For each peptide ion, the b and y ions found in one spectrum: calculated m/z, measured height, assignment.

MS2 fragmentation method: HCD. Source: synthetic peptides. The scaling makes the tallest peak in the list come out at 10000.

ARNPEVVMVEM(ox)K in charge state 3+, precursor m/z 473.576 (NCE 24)
[147.113, 303] "y1"
[220.124, 75] "b4++"
[228.146, 82] "b2"
[261.633, 366] "y4++"
[284.646, 2393] "b5++"
[294.148, 1078] "y2"
[327.153, 1401] "y5++"
[334.180, 2109] "b6++"
[342.188, 1942] "b3"
[376.688, 1417] "y6++"
[383.714, 1166] "b7++"
[423.191, 1580] "y3"
[426.222, 97] "y7++"
[449.234, 316] "b8++"
[522.259, 5571] "y4"
[539.270, 96] "y9++"
[563.290, 68] "b10++"
[568.284, 8057] "b5"
[653.300, 9287] "y5"
[667.352, 10000] "b6"
[752.368, 4661] "y6"
[766.421, 3416] "b7"
[851.437, 1458] "y7"
[897.461, 633] "b8"

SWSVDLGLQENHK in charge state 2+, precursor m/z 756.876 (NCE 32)
[147.113, 7456] "y1"
[274.119, 9810] "b2"
[361.151, 4072] "b3"
[398.215, 2157] "y3"
[575.246, 2089] "b5"
[620.320, 2322] "y11++"
[768.400, 2485] "y6"
[825.421, 10000] "y7"
[938.505, 4697] "y8"
[1053.532, 9419] "y9"
[1152.601, 3674] "y10"
[1239.633, 8691] "y11"

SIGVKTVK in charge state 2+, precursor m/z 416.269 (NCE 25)
[147.113, 940] "y1"
[201.123, 2006] "b2"
[246.181, 84] "y2"
[258.145, 365] "b3"
[316.211, 1256] "y6++"
[347.229, 353] "y3"
[357.213, 89] "b4"
[372.753, 934] "y7++"
[475.324, 597] "y4"
[485.308, 475] "b5"
[574.392, 345] "y5"
[586.356, 81] "b6"
[631.414, 10000] "y6"
[685.424, 375] "b7"
[744.498, 59] "y7"

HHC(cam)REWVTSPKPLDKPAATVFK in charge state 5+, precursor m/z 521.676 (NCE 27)
[147.113, 1068] "y1"
[275.125, 681] "b2"
[294.181, 773] "y2"
[367.216, 3762] "y7++"
[396.233, 2822] "y11+++"
[431.263, 450] "y8++"
[453.693, 483] "b6++"
[473.563, 942] "b11+++"
[503.227, 1444] "b7++"
[543.609, 1024] "b13+++"
[545.319, 775] "y10++"
[553.751, 945] "b8++"
[565.334, 1175] "y5"
[581.951, 1615] "b14+++"
[593.845, 10000] "y11++"
[597.267, 4673] "b9++"
[624.649, 3130] "b15+++"
[636.372, 884] "y6"
[709.841, 1453] "b11++"
[733.424, 2017] "y7"
[738.041, 492] "b19+++"

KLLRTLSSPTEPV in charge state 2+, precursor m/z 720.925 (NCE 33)
[118.086, 490] "y1"
[215.139, 10000] "y2"
[242.186, 62] "b2"
[406.771, 40] "b7++"
[450.287, 235] "b8++"
[498.814, 324] "b9++"
[511.371, 155] "b4"
[542.282, 307] "y5"
[549.338, 400] "b10++"
[612.419, 79] "b5"
[613.859, 826] "b11++"
[662.385, 139] "b12++"
[725.503, 207] "b6"
[812.535, 262] "b7"
[899.567, 754] "b8"
[996.620, 51] "b9"
[1086.579, 67] "y10"
[1226.710, 3088] "b11"

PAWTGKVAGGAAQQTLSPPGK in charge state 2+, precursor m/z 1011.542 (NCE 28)
[301.187, 277] "y3"
[355.176, 378] "b3"
[398.240, 10000] "y4"
[456.224, 778] "b4"
[485.272, 2240] "y5"
[513.246, 231] "b5"
[641.341, 1625] "b6"
[699.404, 349] "y7"
[740.409, 2130] "b7"
[811.446, 1890] "b8"
[834.457, 307] "y18++"
[868.468, 837] "b9"
[925.489, 269] "b10"
[927.497, 908] "y19++"
[996.526, 372] "b11"
[1026.558, 319] "y10"
[1211.638, 1863] "y13"
[1282.675, 1976] "y14"
[1381.743, 983] "y15"
[1537.812, 751] "b16"
[1624.844, 2244] "b17"

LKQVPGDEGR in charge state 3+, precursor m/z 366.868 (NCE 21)
[175.119, 84] "y1"
[181.095, 19] "y3++"
[232.140, 1117] "y2"
[235.160, 135] "b4++"
[238.609, 272] "y4++"
[242.186, 592] "b2"
[283.687, 248] "b5++"
[312.197, 121] "b6++"
[315.646, 10000] "y6++"
[361.183, 1981] "y3"
[365.180, 208] "y7++"
[369.711, 324] "b7++"
[370.245, 942] "b3"
[429.209, 48] "y8++"
[469.313, 2537] "b4"
[476.210, 1772] "y4"
[493.257, 2218] "y9++"
[533.231, 4629] "y5"
[623.388, 109] "b6"
[630.284, 3208] "y6"
[729.353, 118] "y7"
[738.414, 109] "b7"
[857.411, 85] "y8"